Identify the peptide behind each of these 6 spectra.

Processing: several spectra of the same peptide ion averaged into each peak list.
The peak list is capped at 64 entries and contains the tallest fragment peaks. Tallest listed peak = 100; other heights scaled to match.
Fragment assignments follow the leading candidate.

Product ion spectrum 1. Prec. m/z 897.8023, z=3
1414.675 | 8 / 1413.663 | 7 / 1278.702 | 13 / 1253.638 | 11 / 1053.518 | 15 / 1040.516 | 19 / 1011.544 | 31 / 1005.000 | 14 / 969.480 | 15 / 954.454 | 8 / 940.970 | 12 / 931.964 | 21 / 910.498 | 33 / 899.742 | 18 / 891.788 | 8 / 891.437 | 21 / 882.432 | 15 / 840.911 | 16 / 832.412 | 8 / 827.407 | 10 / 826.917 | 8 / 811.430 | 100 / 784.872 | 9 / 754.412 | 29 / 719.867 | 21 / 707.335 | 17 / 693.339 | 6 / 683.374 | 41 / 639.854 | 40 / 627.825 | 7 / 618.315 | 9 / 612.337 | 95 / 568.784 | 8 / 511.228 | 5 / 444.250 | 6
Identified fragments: y4+ 444.250; b11-H2O++ 568.784; y6+ 612.337; b12-H2O++ 618.315; y14++ 639.854; y7+ 683.374; b13++ 707.335; y15++ 719.867; y8+ 754.412; y9+ 811.430; b16++ 840.911; b17-H2O++ 882.432; b17++ 891.437; precursor-H2O+++ 891.788; y10+ 910.498; b18-H2O++ 931.964; b18++ 940.970; b9+ 954.454; b19++ 969.480; b20++ 1005.000; y11+ 1011.544; b21++ 1040.516; b10+ 1053.518; b12+ 1253.638; y14+ 1278.702; b13+ 1413.663; b13+ isotope 1414.675
Call: FAEEHGIGLVTVC(+57.02)PGLTVGAAPAPTAR (prob. 90%)
Chemical formula: C119H191N33O36S; Bond coverage: 11 of 26; Order not fixed by the main ion series: F1-L9, T11-V12, P14-L16, P22-A23, P24-R27

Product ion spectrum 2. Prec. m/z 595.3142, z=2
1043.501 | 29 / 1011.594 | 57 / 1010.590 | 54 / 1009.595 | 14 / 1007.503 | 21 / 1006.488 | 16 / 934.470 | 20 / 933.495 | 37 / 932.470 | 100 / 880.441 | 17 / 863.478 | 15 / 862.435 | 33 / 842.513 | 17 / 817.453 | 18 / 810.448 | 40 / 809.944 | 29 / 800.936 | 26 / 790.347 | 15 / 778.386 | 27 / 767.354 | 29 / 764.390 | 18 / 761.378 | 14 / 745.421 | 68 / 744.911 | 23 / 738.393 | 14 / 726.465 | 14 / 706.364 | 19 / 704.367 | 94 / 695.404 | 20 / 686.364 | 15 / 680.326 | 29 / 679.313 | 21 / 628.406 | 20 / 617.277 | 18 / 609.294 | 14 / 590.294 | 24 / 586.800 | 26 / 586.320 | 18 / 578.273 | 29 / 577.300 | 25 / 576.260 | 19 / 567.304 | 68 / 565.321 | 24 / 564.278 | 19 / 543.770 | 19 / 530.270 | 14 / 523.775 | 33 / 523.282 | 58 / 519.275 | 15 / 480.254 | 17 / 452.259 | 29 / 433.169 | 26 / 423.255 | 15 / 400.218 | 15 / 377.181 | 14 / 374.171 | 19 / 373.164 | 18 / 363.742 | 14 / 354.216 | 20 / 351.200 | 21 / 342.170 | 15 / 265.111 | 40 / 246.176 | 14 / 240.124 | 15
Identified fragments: b4+ 373.164; y7-H2O++ 400.218; y3+ 423.255; y9++ 523.282; y9++ isotope 523.775; y5+ 567.304; precursor-NH3++ 586.800; b7+ 680.326; y6-H2O+ 686.364; y6+ 704.367; b8+ 767.354; y7+ 817.453; b9-H2O+ 862.435; b9+ 880.441; y8+ 932.470; b10+ 1043.501
Call: GSIDIHGSLYK (prob. 99%)
Chemical formula: C53H84N14O17; Bond coverage: 9 of 10; Order not fixed by the main ion series: G1-S2

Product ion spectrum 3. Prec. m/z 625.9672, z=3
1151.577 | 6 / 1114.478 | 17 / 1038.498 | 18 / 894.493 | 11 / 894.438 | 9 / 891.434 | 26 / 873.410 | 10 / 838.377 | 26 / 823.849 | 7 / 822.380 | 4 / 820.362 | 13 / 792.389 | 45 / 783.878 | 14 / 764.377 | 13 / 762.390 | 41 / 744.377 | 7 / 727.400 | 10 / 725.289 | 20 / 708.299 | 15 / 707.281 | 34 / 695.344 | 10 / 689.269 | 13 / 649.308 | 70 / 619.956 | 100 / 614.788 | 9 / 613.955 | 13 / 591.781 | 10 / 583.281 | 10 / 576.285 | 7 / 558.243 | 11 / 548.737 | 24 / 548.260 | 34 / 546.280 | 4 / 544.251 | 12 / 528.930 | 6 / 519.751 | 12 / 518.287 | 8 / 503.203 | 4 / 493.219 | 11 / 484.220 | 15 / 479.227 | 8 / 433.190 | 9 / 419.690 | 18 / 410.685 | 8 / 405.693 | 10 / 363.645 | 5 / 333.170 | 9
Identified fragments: y3+ 333.170; b7-H2O++ 410.685; b7++ 419.690; int GHTH 433.190; b8-H2O++ 484.220; b8++ 493.219; y9++ 519.751; y5+ 548.260; b9-H2O++ 548.737; y10++ 576.285; precursor-H2O+++ 619.956; y6+ 649.308; y12++ 695.344; b6-H2O+ 707.281; b6+ 725.289; y7-H2O+ 744.377; y7+ 762.390; y14-NH3++ 783.878; y14++ 792.389; b7-H2O+ 820.362; b7+ 838.377; y8-H2O+ 873.410; y8+ 891.434; y9+ 1038.498; b9+ 1114.478; y10+ 1151.577
Call: EYGHTHLFEITSQADK (prob. 99%)
Chemical formula: C83H122N22O28; Bond coverage: 9 of 15; Order not fixed by the main ion series: E1-Y2, G3-H4, T5-H6, S12-Q13, A14-K16

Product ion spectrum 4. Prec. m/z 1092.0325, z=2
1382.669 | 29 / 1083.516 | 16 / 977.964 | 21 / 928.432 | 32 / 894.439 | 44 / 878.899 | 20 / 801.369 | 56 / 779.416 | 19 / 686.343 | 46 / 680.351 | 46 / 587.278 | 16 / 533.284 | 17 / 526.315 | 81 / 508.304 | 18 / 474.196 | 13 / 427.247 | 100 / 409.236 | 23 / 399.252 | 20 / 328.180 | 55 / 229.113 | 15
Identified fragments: b2+ 229.113; b3+ 328.180; a4+ 399.252; b4-H2O+ 409.236; b4+ 427.247; int VVC(+57.02)D 474.196; b5-H2O+ 508.304; b5+ 526.315; y5+ 533.284; y6+ 680.351; b6+ 686.343; y7+ 779.416; b7+ 801.369; y15++ 878.899; y8+ 894.439; y16++ 928.432; y17++ 977.964; precursor-NH3++ 1083.516; y12+ 1382.669
Call: EVVVVC(+57.02)DPDYIDVFEGSIK (prob. 99%)
Chemical formula: C98H151N21O33S; Bond coverage: 10 of 18; Order not fixed by the main ion series: E1-V2, P8-I11, E15-K19

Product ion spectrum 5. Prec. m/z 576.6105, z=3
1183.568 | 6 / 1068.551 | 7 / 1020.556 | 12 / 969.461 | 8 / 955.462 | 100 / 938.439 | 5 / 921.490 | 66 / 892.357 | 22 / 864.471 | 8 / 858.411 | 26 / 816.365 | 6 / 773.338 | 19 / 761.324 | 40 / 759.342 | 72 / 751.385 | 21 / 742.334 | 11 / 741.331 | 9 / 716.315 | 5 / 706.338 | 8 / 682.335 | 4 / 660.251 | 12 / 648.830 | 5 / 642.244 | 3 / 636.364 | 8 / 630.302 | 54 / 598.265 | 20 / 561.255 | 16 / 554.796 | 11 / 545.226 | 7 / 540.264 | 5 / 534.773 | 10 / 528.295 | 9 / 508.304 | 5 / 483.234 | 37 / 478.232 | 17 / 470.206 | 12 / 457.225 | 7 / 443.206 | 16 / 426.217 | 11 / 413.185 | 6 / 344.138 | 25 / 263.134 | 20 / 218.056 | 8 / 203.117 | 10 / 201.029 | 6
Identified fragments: b2+ 218.056; int DLD 344.138; y4+ 426.217; int VDLD 443.206; int DLDL 457.225; y9++ 478.232; y5+ 483.234; y10++ 534.773; b5+ 545.226; y6+ 630.302; b6-H2O+ 642.244; y12++ 648.830; b6+ 660.251; y13++ 706.338; y7-H2O+ 741.331; y7+ 759.342; b7+ 773.338; y8+ 858.411; y9-NH3+ 938.439; y9+ 955.462; b9+ 969.461; y10+ 1068.551; y11+ 1183.568
Call: GC(+57.02)VDLDLPVEFGGGHR (prob. 99%)
Chemical formula: C74H114N22O24S; Bond coverage: 11 of 15; Order not fixed by the main ion series: G1-C2, G13-R16

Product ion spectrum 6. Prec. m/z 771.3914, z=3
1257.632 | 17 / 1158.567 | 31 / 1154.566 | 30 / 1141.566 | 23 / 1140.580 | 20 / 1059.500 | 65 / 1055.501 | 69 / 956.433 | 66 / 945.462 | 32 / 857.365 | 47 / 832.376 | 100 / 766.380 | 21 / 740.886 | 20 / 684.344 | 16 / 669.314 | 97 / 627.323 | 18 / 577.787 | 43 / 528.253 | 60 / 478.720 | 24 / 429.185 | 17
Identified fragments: b8++ 429.185; b9++ 478.720; b10++ 528.253; b11++ 577.787; b12++ 627.323; y5+ 669.314; b13++ 684.344; b14++ 740.886; y6+ 832.376; b8+ 857.365; y7+ 945.462; b9+ 956.433; b10+ 1055.501; y8+ 1059.500; b11+ 1154.566; y9+ 1158.567; y10+ 1257.632
Call: EHGIGTFDVVVVNLYPFYDK (prob. 90%)
Chemical formula: C110H158N24O31; Bond coverage: 8 of 19; Order not fixed by the main ion series: E1-D8, P16-K20

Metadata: The sample is from Zea mays. Precursor fragmentation: CID.